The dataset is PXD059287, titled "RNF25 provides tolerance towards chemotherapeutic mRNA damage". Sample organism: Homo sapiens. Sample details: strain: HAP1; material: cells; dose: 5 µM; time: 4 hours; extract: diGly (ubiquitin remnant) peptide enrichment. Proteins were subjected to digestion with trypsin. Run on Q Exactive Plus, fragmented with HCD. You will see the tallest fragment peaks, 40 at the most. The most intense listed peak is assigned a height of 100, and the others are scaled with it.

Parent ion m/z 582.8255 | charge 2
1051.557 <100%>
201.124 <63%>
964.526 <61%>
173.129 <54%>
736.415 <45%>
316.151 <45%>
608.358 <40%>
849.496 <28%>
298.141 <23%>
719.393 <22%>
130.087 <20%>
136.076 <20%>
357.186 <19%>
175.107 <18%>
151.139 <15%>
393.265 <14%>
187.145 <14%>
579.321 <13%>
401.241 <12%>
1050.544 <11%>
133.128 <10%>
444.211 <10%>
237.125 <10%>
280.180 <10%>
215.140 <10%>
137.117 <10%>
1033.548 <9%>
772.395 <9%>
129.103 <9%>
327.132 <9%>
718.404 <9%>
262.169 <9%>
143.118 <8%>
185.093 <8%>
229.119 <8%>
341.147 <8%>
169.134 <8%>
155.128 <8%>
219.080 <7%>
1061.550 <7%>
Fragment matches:
- y1, 151.14
- y2, 280.18
- y3, 393.27
- y5, 608.36
- y6, 736.42
- y7, 849.50
- y8, 964.53
- y9, 1051.56
- b2, 201.12
- b3, 316.15
- y1-H2O, 133.13
- y2-H2O, 262.17
- y6-H2O, 718.40
- y6-NH3, 719.39
- y9-H2O, 1033.55
- b3-H2O, 298.14
- a2, 173.13
- internal DI, 229.12
- internal SDIQ, 444.21
Proposed sequence: ISDIQSQLEK(+4)
Conf.: 0.99
Modified residues: a SILAC label on K10; Error: +2.5 ppm; Matched intensity: 71%; Bonds covered: 8 of 9; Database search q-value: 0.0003; Species: Homo sapiens; Observed mass: 1163.636 Da; Order taken from the database: S6-Q7